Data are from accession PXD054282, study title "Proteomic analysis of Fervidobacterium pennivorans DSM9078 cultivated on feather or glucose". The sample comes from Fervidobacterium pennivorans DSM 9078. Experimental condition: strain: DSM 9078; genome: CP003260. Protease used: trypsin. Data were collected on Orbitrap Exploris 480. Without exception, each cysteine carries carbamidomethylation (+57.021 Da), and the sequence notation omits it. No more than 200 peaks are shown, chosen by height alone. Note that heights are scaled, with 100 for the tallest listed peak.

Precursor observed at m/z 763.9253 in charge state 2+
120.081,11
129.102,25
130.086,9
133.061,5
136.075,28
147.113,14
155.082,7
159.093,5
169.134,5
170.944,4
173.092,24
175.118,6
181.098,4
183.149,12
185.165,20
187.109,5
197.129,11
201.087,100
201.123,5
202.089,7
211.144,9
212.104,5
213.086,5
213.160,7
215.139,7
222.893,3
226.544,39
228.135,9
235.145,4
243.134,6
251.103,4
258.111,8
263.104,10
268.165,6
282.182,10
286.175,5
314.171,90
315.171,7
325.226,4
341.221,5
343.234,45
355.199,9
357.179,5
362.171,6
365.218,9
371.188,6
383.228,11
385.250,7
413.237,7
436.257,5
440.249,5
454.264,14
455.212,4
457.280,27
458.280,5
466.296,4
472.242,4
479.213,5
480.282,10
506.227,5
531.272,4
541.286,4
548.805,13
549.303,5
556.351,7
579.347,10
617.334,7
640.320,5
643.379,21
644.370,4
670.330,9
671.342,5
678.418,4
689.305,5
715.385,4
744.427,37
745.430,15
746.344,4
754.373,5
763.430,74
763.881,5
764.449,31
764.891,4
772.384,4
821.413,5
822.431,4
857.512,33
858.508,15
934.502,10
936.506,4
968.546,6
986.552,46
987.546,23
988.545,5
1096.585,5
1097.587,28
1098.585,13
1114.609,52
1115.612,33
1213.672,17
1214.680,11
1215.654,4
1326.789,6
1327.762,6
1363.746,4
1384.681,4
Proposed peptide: AELVQELTSVNPVK
Conf.: 99%
Mods: none
Theoretical neutral mass: 1525.8352 Da
Intensity explained: 61%
Bonds covered: 11 of 13
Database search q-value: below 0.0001
Protein match: Magnesium transporter MgtE intracellular domain-containing protein (Ferpe_0030, H9U9J9)
Organism: Fervidobacterium pennivorans
Neutral mass: 1525.836 Da
Peak assignments: 147.113 is y1; 343.234 is y3; 457.280 is y4; 556.351 is y5; 643.379 is y6; 744.427 is y7; 857.512 is y8; 986.552 is y9; 1114.609 is y10; 1213.672 is y11; 201.087 is b2; 314.171 is b3; 413.237 is b4; 670.330 is b6; 129.102 is y1-H2O; 130.086 is y1-NH3; 325.226 is y3-H2O; 440.249 is y4-NH3; 968.546 is y9-H2O; 1096.585 is y10-H2O; 1097.587 is y10-NH3; 548.805 is y10-H2O(2+); 173.092 is a2; 286.175 is a3; 169.134 is internal PV-CO; 185.165 is internal LV-CO; 187.109 is internal SV; 197.129 is internal PV; 212.104 is internal NP; 213.160 is internal LV; 215.139 is internal LT; 228.135 is internal VQ; 243.134 is internal EL; 258.111 is internal QE; 341.221 is internal LVQ; 357.179 is internal VQE; 472.242 is internal QELT; 202.089 is b2 isotope; 315.171 is b3 isotope; 458.280 is y4 isotope; 549.303 is y10-H2O(2+) isotope; 745.430 is y7 isotope; 858.508 is y8 isotope; 1098.585 is y10-NH3 isotope; 1115.612 is y10 isotope; 1214.680 is y11 isotope